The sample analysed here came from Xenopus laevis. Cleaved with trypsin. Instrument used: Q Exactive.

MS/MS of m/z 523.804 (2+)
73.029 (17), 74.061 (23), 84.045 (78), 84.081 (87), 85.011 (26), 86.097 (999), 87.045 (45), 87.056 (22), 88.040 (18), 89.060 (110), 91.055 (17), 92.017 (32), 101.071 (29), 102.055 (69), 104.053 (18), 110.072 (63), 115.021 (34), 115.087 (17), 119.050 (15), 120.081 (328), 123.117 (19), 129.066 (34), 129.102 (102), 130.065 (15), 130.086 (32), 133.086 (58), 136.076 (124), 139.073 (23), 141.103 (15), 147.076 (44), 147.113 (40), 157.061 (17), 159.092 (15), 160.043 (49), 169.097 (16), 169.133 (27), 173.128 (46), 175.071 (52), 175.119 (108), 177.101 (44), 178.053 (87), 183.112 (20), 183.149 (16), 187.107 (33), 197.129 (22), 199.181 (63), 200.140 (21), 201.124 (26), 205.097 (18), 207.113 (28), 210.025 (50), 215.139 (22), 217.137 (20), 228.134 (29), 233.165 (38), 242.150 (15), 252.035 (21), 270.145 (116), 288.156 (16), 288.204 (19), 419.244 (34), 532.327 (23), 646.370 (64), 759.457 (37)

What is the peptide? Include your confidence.
SSIINLMLR - very strong, 99%

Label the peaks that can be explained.
86.097 -> immonium L/I, 87.056 -> immonium N, 104.053 -> immonium M, 147.076 -> a2, 157.061 -> b2-18, 173.128 -> SI-28 internal, 175.071 -> b2, 175.119 -> y1, 183.112 -> SI-18 internal, 200.140 -> IN-28 internal, 201.124 -> SI internal, 228.134 -> IN internal, 270.145 -> b3-18, 288.156 -> b3, 288.204 -> y2, 419.244 -> y3, 532.327 -> y4, 646.370 -> y5, 759.457 -> y6

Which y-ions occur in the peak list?
y1, y2, y3, y4, y5 and y6.